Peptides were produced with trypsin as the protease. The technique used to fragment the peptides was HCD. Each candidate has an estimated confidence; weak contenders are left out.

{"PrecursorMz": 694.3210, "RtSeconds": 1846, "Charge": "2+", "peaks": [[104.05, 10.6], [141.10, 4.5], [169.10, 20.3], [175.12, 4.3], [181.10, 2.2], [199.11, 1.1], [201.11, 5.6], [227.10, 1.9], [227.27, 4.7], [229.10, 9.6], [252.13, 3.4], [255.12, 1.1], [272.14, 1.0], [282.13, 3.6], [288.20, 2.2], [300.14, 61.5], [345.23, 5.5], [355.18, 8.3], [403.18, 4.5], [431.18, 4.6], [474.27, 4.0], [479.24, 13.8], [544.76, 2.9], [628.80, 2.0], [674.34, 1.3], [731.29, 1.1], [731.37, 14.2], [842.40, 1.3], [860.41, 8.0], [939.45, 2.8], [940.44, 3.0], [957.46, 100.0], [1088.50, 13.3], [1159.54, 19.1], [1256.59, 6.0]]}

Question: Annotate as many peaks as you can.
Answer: 104.05 imm. M; 141.10 int PA-CO; 169.10 int PA; 175.12 y1; 199.11 int PE-CO; 201.11 a2; 227.10 int PE; 229.10 b2; 272.14 a3; 282.13 b3-H2O; 288.20 y2; 300.14 b3; 345.23 y3; 403.18 a4; 431.18 b4; 474.27 y4; 479.24 y9²⁺; 544.76 y10²⁺; 628.80 y12²⁺; 674.34 y6; 731.37 y7; 842.40 y8-H2O; 860.41 y8; 939.45 y9-H2O; 940.44 y9-NH3; 957.46 y9; 1088.50 y10; 1159.54 y11; 1256.59 y12

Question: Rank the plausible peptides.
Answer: {"MPAMPEGAEEGIR": "99%"}

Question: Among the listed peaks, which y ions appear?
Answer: y1, y2, y3, y4, y6, y7, y8, y9, y10, y11 and y12.

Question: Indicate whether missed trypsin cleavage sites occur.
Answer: No site was missed.

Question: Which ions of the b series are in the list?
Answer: b2, b3 and b4.